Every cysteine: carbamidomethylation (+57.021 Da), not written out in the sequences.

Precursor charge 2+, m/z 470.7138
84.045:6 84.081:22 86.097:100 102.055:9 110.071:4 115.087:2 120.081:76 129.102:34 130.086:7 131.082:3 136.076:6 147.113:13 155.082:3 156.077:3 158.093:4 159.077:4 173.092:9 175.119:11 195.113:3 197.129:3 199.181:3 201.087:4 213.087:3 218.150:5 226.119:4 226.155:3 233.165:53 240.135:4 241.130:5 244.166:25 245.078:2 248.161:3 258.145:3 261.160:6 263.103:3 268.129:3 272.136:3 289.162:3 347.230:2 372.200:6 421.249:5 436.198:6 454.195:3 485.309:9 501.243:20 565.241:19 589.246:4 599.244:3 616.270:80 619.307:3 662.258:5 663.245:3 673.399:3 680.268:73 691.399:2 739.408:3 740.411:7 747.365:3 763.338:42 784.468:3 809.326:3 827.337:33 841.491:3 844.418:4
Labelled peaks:
y1 +R: 175.119
y2 +N: 289.162
y3 +M[Oxidation]: 436.198
y4 +E: 565.241
y5 +D: 680.268
y6 +F: 827.337
b2 +LF: 261.160
y1-17: 158.093
y2-17: 272.136
y3-64: 372.200
y4-64: 501.243
y5-64: 616.270
y5-18: 662.258
y5-17: 663.245
y6-64: 763.338
y6-18: 809.326
a2: 233.165
internal DE: 245.078
internal FD: 263.103
imm E-18: 84.045
imm L/I: 86.097
imm E: 102.055
imm F: 120.081
Call: LFDEM[Oxidation]NR
P(correct): 99%
Elemental formula: C39H61N11O14S | Calculated mass: 939.4120 Da | Precursor error: +1.1 ppm | Intensity explained: 70% | Cleavages seen: 6 of 6 | Neutral mass: 939.413 Da

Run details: The specimen is from Borreliella burgdorferi. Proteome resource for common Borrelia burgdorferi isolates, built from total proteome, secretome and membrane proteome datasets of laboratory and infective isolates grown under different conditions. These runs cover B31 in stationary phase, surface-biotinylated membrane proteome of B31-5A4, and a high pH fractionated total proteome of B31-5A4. The sample: run type: fraction series; strain: B31-5A4; extract: total proteome, high pH reversed-phase fractionation; fraction: fraction 6.